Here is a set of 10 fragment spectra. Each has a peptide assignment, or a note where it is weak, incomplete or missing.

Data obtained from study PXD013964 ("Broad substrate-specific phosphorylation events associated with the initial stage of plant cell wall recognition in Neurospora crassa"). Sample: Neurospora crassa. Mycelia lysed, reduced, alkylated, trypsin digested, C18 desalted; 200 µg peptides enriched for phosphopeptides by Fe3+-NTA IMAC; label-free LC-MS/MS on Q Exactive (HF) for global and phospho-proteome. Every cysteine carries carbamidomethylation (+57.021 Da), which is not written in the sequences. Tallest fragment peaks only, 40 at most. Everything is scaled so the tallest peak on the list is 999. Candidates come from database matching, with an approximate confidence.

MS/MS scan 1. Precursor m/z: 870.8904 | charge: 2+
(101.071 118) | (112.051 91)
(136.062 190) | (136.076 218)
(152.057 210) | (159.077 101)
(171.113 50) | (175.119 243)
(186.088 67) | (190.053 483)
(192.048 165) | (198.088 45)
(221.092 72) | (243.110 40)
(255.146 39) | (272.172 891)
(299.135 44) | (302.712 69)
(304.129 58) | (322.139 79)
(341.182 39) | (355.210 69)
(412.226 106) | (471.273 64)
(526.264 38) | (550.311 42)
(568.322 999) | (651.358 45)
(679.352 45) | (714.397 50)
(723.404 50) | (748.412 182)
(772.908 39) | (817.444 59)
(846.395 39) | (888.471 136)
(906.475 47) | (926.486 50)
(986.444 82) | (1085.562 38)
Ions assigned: no assignments
Interpretation: no peptide assigned
Neutral mass: 1739.766 Da

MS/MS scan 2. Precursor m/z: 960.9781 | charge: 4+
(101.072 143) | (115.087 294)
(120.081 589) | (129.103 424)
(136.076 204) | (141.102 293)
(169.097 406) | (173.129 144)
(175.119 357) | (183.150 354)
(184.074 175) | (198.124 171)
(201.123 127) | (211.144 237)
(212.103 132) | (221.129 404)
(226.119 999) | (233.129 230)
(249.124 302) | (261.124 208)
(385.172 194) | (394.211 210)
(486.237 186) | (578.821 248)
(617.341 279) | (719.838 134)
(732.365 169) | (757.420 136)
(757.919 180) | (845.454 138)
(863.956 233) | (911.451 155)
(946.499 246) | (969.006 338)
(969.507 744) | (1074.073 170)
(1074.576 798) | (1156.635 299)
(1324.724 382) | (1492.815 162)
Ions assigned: no assignments
Interpretation: unidentified
Neutral mass: 3839.883 Da

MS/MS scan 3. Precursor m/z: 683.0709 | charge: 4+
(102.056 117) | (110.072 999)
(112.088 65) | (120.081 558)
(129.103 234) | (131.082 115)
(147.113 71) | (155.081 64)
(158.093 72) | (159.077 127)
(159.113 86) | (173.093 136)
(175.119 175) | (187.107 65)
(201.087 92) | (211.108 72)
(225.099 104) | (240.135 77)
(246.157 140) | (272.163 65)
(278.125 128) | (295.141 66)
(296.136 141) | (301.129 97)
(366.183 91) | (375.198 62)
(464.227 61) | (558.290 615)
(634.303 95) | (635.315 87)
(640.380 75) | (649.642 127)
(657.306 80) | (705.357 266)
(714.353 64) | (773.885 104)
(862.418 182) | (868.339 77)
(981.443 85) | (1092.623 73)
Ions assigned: no assignments
Interpretation: unassigned
Neutral mass: 2728.254 Da

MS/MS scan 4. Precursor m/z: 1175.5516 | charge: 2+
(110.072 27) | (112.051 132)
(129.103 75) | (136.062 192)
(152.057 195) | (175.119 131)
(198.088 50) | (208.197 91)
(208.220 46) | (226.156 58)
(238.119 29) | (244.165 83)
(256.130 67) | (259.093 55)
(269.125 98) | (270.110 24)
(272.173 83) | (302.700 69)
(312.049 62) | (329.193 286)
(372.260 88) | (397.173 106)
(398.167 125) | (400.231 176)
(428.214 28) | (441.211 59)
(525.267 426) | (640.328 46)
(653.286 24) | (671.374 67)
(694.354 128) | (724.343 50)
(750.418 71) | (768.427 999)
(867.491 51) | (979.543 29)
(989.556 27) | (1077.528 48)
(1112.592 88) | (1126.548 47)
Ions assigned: no assignments
Interpretation: unidentified
Neutral mass: 2349.089 Da

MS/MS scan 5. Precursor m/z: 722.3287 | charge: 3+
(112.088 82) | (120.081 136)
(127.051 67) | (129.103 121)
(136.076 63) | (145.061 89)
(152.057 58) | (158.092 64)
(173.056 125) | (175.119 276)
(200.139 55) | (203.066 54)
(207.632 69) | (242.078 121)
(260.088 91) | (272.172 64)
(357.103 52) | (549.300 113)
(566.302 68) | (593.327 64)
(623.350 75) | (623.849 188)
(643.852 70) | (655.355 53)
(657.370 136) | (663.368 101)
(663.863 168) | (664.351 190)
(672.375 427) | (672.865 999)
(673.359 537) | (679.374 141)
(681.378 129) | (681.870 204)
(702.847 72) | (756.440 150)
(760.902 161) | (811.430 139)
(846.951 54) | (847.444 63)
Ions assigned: 112.088 is imm(R-17) | 120.081 is imm(F) | 136.076 is imm(Y) | 145.061 is a2 | 158.092 is y1-17 | 173.056 is b2 | 175.119 is y1 | 242.078 is b3-18 | 260.088 is b3 | 357.103 is b4-18 | 593.327 is y12-98^2 | 643.852 is y13-98^2 | 679.374 is y14-98^2 | 756.440 is y8 | 760.902 is y15-98^2 | 811.430 is y16-98^2 | 846.951 is y17-98^2 | 847.444 is y17-98^2 iso1
Interpretation: DGSDATYATGRFS(ph)PTGVAGVR (good, 95%)
Molecular formula: C88H138N27O35P
Mass error: +2.6 ppm
Bond coverage: 4 of 20
Neutral mass: 2163.964 Da

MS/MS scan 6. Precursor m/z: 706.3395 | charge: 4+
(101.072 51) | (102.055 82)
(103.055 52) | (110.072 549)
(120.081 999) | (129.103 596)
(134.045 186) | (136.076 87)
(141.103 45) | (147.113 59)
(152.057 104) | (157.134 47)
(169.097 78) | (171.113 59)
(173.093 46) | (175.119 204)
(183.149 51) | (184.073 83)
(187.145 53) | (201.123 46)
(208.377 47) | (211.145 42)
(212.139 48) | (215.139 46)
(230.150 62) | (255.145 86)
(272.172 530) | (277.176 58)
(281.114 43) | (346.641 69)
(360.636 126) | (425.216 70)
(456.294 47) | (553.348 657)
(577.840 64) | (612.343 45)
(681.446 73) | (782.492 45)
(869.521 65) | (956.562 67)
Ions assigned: no assignments
Interpretation: unidentified
Neutral mass: 2821.329 Da

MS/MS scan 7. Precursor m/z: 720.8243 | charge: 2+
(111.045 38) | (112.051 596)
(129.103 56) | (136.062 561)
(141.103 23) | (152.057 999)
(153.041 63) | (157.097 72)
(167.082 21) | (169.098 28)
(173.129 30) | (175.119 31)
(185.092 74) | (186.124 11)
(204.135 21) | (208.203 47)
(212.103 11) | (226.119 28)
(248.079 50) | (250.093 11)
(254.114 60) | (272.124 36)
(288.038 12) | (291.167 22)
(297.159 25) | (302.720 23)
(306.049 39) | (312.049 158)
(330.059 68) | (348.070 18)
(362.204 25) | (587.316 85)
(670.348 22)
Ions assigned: no assignments
Interpretation: not identified
Neutral mass: 1439.634 Da

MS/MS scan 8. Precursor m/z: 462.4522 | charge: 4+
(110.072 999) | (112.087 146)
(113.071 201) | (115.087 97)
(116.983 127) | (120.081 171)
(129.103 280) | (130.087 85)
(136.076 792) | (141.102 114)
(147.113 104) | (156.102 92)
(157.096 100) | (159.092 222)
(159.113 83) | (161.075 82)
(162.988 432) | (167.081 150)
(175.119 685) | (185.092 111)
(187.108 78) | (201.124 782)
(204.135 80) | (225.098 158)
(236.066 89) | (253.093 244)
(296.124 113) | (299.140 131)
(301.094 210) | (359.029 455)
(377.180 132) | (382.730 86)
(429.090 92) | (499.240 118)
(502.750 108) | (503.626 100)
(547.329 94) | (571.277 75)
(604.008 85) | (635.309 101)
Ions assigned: 110.072 is imm(H) | 112.087 is imm(R-17) | 167.081 is b2-98 | 175.119 is y1 | 377.180 is y3 | 499.240 is y12^3 | 502.750 is y8^2 | 571.277 is y9^2 | 635.309 is y10^2
Interpretation: S(ph)PSPEQHKRPMDSDR (tentative, 50%) / SPS(ph)PEQHKRPMDSDR (tentative, 50%)
The peaks do not settle the modification site.
Neutral mass: 1845.780 Da

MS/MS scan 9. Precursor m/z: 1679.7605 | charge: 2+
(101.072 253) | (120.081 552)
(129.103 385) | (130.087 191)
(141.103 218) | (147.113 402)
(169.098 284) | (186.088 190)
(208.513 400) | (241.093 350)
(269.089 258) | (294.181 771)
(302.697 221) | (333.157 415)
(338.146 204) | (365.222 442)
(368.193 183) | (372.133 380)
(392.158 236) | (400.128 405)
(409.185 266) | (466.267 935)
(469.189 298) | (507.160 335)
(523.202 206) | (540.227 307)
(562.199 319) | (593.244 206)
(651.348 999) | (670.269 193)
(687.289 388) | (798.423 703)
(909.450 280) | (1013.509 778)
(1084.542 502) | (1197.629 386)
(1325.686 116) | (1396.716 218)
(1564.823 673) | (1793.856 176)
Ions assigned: 101.072 is imm(Q) | 120.081 is imm(F) | 129.103 is y1-18 | 130.087 is y1-17 | 141.103 is a2 | 147.113 is y1 | 169.098 is b2 | 186.088 is int GQ | 294.181 is y2 | 333.157 is int FGQ | 365.222 is y3 | 368.193 is int PAAQ | 409.185 is b5-98 | 466.267 is y4 | 507.160 is b5 | 540.227 is b6-98 | 651.348 is y6 | 687.289 is b7-98 | 798.423 is y7 | 909.450 is y8-17 | 1013.509 is y9 | 1084.542 is y10 | 1197.629 is y11 | 1325.686 is y12 | 1396.716 is y13 | 1564.823 is y15
Interpretation: APS(ph)GNMFGQYGNFINDPAAQLASQFGQTAFK picked at isotope +1 (firm, 98%)
Molecular formula: C147H214N39O48PS
Bond coverage: 14 of 30
Neutral mass: 3357.506 Da (M+1 peak)

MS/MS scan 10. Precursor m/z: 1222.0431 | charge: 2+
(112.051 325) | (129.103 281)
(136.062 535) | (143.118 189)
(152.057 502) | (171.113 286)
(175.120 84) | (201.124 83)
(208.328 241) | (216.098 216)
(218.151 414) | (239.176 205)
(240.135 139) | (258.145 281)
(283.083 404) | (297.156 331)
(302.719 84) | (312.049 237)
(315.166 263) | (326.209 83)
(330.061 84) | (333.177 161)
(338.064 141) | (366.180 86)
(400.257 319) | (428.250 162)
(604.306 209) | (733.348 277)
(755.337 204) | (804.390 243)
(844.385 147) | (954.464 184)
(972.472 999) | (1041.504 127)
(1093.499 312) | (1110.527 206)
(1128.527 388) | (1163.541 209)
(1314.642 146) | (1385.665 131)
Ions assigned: no assignments
Interpretation: unassigned
Neutral mass: 2442.072 Da